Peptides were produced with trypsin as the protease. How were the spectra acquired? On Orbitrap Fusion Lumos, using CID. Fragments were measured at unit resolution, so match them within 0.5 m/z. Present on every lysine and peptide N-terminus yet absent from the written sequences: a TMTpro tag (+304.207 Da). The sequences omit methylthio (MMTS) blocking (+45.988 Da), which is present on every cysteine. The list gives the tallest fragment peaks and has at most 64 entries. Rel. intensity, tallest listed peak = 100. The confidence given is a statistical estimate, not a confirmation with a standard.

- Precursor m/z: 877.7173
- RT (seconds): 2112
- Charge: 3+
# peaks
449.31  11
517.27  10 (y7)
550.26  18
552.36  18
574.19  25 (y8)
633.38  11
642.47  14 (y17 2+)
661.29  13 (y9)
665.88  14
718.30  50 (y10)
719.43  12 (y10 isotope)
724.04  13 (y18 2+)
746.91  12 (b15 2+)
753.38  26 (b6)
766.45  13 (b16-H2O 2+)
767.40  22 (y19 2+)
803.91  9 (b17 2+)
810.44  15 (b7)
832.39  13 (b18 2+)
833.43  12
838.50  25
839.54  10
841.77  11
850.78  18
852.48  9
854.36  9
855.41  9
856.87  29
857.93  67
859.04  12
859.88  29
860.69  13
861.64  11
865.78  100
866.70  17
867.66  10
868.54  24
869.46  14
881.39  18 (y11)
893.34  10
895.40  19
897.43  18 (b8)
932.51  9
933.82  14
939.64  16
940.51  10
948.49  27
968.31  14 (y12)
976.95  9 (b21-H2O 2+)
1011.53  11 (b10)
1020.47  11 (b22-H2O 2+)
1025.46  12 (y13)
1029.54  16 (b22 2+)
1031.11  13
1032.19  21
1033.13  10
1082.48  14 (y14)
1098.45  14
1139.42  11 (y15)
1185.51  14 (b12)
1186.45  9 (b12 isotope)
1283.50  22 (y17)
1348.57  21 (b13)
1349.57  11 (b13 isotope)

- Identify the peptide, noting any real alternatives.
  {"GGGGGYGSGGSSYGSGGGSYGSGGGGGGGR": "confident, 99%"}